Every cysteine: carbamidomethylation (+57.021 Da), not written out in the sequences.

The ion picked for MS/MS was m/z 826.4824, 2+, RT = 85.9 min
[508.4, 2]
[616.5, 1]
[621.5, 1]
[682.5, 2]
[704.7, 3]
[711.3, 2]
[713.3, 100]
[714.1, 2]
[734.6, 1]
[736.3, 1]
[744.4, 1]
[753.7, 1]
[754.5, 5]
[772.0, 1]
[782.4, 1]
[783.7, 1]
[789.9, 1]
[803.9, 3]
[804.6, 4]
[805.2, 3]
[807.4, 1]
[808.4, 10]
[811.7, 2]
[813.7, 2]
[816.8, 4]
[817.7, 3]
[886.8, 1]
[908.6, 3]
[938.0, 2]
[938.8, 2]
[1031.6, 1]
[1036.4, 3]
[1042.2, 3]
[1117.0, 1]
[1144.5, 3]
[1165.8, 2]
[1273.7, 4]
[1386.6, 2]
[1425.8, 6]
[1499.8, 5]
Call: LLPYEQSSLLELIK(+6) - near certain
Modified residues: a heavy SILAC label on K14 | Elemental formula: C71[13C]6H128N16O23 | Calculated mass: 1650.9540 Da | Share of listed intensity explained: 66% | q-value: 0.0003 | Protein match: WASH complex subunit 4 (Washc4, Q3UMB9) | Protein positions: 68-81 | Precursor neutral mass: 1650.950 Da | Residues whose order the peaks leave open: P3-Y4, S7-L9
Annotated peaks:
908.6,y8
1036.4,y9
1165.8,y10
1425.8,y12
713.3,y12^2
1031.6,b9
1144.5,b10
1273.7,b11
1499.8,b13
804.6,y7-17

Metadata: The sample material stems from Mus musculus. Experimental condition: strain: TtT/GF; material: cultured cells; silac mix: vehicle (light) and SB431542 TGFβ receptor I inhibitor (heavy); fraction: fraction 4. Protein digestion was performed with trypsin. Instrument | LTQ Orbitrap. The fragment scans are low resolution (about ±0.5 m/z).